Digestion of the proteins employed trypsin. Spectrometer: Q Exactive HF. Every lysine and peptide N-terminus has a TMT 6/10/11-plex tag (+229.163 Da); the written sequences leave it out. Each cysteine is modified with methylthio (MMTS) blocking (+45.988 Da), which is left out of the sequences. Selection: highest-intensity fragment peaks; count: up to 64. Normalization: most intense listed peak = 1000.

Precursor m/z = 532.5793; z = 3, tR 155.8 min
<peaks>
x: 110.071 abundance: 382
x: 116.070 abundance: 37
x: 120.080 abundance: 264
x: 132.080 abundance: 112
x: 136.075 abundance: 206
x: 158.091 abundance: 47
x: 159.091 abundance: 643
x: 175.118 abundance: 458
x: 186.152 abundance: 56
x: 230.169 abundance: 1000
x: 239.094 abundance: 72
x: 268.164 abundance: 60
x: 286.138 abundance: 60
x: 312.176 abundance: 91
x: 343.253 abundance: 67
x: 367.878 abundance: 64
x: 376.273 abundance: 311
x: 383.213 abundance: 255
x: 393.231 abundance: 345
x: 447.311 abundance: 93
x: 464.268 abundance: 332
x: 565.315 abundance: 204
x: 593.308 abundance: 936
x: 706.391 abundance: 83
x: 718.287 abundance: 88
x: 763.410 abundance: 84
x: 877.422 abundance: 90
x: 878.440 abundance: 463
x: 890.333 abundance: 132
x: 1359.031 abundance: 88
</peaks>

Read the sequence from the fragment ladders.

The uncharged mass of the precursor at m/z 532.5793 (3+) is 1594.716 Da.

y ladder from the C-terminus, baseline water + proton = 19.018:
y1 175.118: +156.100 = R
y2 312.176: +137.058 = H
y3 383.213: +71.037 = A
y5 718.287: +335.074 = a gap that could be C(+45.99) + W
y7 890.333: +172.046 = a gap that could be D + G
End of the y ladder to MH+: 705.39 = unidentified residues

b ladder, starting at 1.007 for a proton, read from the N-terminus:
b1 393.231: +392.224 = Y with the terminal +229.16
b2 464.268: +71.037 = A
b3 593.308: +129.040 = E
b4 706.391: +113.083 = L/I
b5 763.410: +57.019 = G
b6 878.440: +115.030 = D

From these steps alone: YAELGD[335.074 Da]AHR. L = Leu or Ile.

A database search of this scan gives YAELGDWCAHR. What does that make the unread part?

335.074: WC[+45.9877], 335.076 by calculation
Peptide mass: 1594.722 Da (calculated).

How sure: secure, 99%
Annotated peaks: 175.118 [y1] | 312.176 [y2] | 383.213 [y3] | 718.287 [y5] | 890.333 [y7] | 393.231 [b1] | 464.268 [b2] | 593.308 [b3] | 706.391 [b4] | 763.410 [b5] | 878.440 [b6] | 158.091 [y1-NH3] | 565.315 [a3] | 286.138 [int. LGD] | 110.071 [H immonium] | 136.075 [Y immonium] | 159.091 [W immonium] | 230.169 [cleaved tag]